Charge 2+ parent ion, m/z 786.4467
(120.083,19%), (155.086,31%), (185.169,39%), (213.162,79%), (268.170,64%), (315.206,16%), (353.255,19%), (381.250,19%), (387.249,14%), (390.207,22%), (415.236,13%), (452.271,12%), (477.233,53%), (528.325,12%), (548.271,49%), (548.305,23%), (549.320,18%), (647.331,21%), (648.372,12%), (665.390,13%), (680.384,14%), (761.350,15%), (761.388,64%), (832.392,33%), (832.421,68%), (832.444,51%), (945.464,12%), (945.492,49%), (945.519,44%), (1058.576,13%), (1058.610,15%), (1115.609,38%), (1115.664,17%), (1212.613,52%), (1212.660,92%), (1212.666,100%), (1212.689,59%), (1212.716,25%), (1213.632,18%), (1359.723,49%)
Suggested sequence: VLFPGLLANVASGGEK (confidence 0.99)
Calculated monoisotopic mass: 1570.8719 Da; Error: +4.4 ppm; Matched intensity: 59%; Measured neutral mass: 1570.879 Da
Fragment assignments: imm F (120.083); PG internal (155.086); a2 (185.169); b2 (213.162); PGL internal (268.170); PGLL internal (381.250); y4 (390.207); LFPG internal (415.236); y5 (477.233); y6 (548.271); y12-H2O++ (549.320); y7 (647.331); y14++ (680.384); y8 (761.388); y9 (832.421); y10 (945.492); y11 (1058.576); y12 (1115.609); y13 (1212.660); y14 (1359.723)

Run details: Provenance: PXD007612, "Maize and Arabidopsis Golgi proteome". The study's record names Arabidopsis thaliana and Zea mays. The study compares the proteomes of ER and Golgi membranes isolated by flotation centrifugation from etiolated maize coleoptiles and young Arabidopsis leaves, focusing on cell wall synthesis enzymes. Maize Golgi membranes were further separated by free-flow electrophoresis into fractions to examine how the proteins are distributed across them. Protease: trypsin. The peptides were measured on TripleTOF 5600.